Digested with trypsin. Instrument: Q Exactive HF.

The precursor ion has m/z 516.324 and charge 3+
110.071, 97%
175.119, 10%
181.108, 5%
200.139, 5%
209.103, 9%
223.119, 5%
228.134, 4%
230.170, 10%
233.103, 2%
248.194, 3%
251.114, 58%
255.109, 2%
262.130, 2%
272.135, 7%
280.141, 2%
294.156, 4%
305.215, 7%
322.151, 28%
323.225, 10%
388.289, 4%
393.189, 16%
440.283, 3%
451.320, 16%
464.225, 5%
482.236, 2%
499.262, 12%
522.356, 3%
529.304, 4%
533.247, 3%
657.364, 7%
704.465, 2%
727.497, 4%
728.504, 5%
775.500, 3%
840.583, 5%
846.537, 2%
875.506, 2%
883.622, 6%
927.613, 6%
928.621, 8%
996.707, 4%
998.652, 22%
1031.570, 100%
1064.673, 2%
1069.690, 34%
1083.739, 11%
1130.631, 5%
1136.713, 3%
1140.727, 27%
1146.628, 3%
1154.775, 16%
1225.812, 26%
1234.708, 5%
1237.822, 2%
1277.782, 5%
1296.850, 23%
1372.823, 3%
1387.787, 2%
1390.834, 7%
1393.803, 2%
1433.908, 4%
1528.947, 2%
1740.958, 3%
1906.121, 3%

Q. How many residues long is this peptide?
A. Residue count: 9.

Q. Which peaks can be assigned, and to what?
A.
y1 +K[+304.2071] 451.320
y2 +K[+304.2071] 883.622
y3 +I 996.707
y4 +S 1083.739
y5 +A 1154.775
y6 +A 1225.812
y7 +A 1296.850
y8 +H 1433.908
b2 +[+42.0106]-AH 251.114
b3 +A 322.151
b4 +A 393.189
b5 +A 464.225
b2-H2O 233.103
b6-H2O 533.247
a2 223.119
a3 294.156
int. HA-CO 181.108
int. HA 209.103
int. HAA 280.141
int. ASIK[+304.2071] 704.465
H immonium 110.071
intact tag 305.215

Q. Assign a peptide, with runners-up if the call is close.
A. [+42.0106]-AHAAASIK[+304.2071]K[+304.2071] (firm)

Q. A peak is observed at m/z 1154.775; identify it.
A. The peak at m/z 1154.775 comes from y5, that is, the last 5 residues (ASIKK), charge 1+.